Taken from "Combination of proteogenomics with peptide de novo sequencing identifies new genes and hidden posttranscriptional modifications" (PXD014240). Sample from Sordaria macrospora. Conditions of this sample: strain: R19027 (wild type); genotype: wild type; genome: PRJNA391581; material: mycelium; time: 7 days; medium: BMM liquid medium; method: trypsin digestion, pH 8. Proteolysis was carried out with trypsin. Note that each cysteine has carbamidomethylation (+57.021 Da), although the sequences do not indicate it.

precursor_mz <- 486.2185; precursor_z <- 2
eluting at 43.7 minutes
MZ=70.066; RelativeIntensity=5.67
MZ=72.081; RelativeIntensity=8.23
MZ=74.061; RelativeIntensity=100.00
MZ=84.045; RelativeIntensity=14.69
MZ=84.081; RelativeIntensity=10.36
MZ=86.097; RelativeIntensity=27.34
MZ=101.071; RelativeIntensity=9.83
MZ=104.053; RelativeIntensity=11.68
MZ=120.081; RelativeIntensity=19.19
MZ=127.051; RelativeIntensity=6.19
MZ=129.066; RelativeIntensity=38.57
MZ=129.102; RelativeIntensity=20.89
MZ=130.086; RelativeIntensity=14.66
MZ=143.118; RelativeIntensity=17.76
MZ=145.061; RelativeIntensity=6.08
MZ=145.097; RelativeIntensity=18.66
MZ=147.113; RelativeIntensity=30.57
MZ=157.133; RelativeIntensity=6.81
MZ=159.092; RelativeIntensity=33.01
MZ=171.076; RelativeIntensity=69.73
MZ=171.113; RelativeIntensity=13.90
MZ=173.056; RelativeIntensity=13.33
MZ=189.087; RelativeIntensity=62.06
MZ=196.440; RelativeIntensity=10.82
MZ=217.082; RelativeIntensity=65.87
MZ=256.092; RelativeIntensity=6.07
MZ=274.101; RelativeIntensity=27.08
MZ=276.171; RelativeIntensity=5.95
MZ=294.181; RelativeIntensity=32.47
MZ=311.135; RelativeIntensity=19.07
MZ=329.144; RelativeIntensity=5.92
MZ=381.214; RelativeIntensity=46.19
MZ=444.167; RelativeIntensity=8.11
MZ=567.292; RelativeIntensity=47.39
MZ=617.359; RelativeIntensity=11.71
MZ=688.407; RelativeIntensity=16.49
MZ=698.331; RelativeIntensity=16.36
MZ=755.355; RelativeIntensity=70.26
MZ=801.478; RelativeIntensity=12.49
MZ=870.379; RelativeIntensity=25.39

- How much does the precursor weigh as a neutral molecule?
  970.422 Da, which is the difference m/z − 1.00728 multiplied by 2.

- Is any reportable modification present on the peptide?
  None.

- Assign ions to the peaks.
  y1 +K at 147.11, y2 +F at 294.18, y3 +S at 381.21, y4 +W at 567.29, y5 +M at 698.33, y6 +G at 755.36, y7 +D at 870.38, b2 +TD at 217.08, b3 +G at 274.10, y1-18 at 129.10, y1-17 at 130.09, y2-18 at 276.17, b3-18 at 256.09, a1 at 74.06, a2 at 189.09, internal DG-28 at 145.06, internal DG at 173.06, imm(K-17) at 84.08, imm(M) at 104.05, imm(F) at 120.08, imm(W) at 159.09

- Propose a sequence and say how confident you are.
  * TDGMWSFK | 99%